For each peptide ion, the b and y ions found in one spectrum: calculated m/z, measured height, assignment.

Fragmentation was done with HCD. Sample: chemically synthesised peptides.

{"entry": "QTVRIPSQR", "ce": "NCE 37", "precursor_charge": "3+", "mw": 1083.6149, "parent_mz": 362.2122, "peaks": {"175.1190": [71.0, "y_1"],"244.1348": [7.0, "y_4 2+"],"299.6872": [7.0, "b_5 2+"],"303.1775": [12.0, "y_2"],"348.2136": [9.0, "b_6 2+"],"378.7274": [10.0, "y_6 2+"],"390.2096": [52.0, "y_3"],"428.2616": [20.0, "y_7 2+"],"478.7854": [12.0, "y_8 2+"],"485.2831": [5.0, "b_4"],"487.2623": [100.0, "y_4"],"598.3671": [16.0, "b_5"],"600.3464": [14.0, "y_5"],"695.4199": [24.0, "b_6"],"782.4519": [2.0, "b_7"]}}

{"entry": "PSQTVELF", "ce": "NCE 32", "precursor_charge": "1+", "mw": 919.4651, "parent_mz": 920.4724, "peaks": {"185.0921": [14.3, "b_2"],"313.1506": [82.4, "b_3"],"414.1983": [100.0, "b_4"],"513.2667": [30.8, "b_5"],"642.3093": [63.7, "b_6"],"755.3934": [22.0, "b_7"]}}

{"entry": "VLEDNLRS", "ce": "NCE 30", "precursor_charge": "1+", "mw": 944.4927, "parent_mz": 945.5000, "peaks": {"213.1598": [5.0, "b_2"],"489.2780": [100.0, "y_4"],"571.2722": [7.0, "b_5"],"604.3049": [32.0, "y_5"],"684.3563": [11.0, "b_6"],"840.4574": [33.0, "b_7"]}}

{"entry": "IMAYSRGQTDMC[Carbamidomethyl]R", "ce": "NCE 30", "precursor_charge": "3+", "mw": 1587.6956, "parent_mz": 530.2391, "peaks": {"175.1190": [2.0, "y_1"],"245.1318": [6.0, "b_2"],"466.1901": [7.0, "y_3"],"555.7426": [4.0, "y_9 2+"],"637.2742": [15.0, "y_10 2+"],"672.7928": [100.0, "y_11 2+"],"738.3130": [42.0, "y_12 2+"],"867.3447": [2.0, "y_7"]}}

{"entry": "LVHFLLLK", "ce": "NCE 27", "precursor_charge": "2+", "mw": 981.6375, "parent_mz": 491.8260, "peaks": {"147.1128": [14.0, "y_1"],"213.1598": [8.0, "b_2"],"260.1969": [5.0, "y_2"],"350.2187": [10.0, "b_3"],"373.2809": [2.0, "y_3"],"385.7498": [100.0, "y_6 2+"],"435.2840": [17.0, "y_7 2+"],"486.3650": [3.0, "y_4"],"497.2871": [3.0, "b_4"],"610.3712": [5.0, "b_5"],"633.4334": [16.0, "y_5"],"723.4552": [10.0, "b_6"],"770.4923": [34.0, "y_6"],"836.5392": [3.0, "b_7"],"869.5607": [3.0, "y_7"]}}